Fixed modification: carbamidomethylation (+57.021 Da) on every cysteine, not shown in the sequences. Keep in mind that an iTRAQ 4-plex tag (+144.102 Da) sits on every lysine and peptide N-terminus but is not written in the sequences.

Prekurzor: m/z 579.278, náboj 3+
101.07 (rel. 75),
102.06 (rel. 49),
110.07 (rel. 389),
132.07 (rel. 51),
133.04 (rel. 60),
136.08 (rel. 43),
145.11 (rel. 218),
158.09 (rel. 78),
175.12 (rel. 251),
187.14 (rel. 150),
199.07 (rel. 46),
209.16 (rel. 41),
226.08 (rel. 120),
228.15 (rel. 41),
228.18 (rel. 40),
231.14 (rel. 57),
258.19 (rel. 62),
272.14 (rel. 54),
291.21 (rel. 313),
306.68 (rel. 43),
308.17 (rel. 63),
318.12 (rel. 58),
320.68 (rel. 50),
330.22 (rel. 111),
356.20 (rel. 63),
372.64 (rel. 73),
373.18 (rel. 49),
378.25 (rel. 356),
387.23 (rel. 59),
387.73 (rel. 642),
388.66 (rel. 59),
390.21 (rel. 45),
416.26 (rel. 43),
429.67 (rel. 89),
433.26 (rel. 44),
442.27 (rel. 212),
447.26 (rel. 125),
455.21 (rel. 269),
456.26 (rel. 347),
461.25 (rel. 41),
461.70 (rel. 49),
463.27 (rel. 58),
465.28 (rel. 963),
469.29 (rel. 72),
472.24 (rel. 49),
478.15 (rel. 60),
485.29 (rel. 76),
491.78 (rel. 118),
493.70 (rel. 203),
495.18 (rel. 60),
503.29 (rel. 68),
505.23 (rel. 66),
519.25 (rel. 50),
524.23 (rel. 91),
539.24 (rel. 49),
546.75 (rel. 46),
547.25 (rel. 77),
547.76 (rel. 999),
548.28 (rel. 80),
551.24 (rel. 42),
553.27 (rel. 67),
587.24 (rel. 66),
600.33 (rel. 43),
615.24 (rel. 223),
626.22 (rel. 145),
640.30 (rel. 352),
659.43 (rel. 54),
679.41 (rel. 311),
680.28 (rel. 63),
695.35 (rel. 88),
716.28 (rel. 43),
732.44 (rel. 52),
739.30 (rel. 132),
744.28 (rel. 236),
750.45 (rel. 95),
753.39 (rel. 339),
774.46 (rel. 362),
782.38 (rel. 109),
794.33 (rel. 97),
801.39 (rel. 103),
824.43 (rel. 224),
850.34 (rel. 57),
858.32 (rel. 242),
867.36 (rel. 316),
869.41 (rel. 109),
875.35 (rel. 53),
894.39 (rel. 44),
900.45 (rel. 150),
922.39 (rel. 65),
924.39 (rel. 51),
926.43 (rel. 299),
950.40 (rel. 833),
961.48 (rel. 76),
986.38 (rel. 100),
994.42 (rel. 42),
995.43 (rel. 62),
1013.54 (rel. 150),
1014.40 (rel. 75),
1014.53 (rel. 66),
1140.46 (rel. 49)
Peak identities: 465.28 (y3), 378.25 (y2), 291.21 (y1), 679.41 (y5), 455.21 (b2), 858.32 (b5), 744.28 (b4), 615.24 (b3), 145.11 (tag ion), 986.38 (b6), 794.33 (b5-CH4SO), 750.45 (y6), 101.07 (imm. Q), 587.24 (a3), 922.39 (b6-CH4SO), 308.17 (b1), 680.28 (b4-CH4SO), 133.04 (imm. C(cam)), 732.44 (y6-H2O), 102.06 (imm. E), 1140.46 (b8-H2O), 716.28 (a4), 136.08 (imm. Y), 551.24 (b3-CH4SO)
Hits:
  YM(+15.99)CENQATISSK [0.99]
Formula: C66[13C]6H118N18[15N]2O25S2 | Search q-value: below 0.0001 | Species: Mus musculus | Order taken from the database: T8-I9

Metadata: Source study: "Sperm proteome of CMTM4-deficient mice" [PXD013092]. Organism: Mus musculus. Recorded for this sample: material: sperm; itraq mix: Cmtm4 knockout and wild type. Enzyme used for proteolysis: trypsin. Recorded on Q Exactive.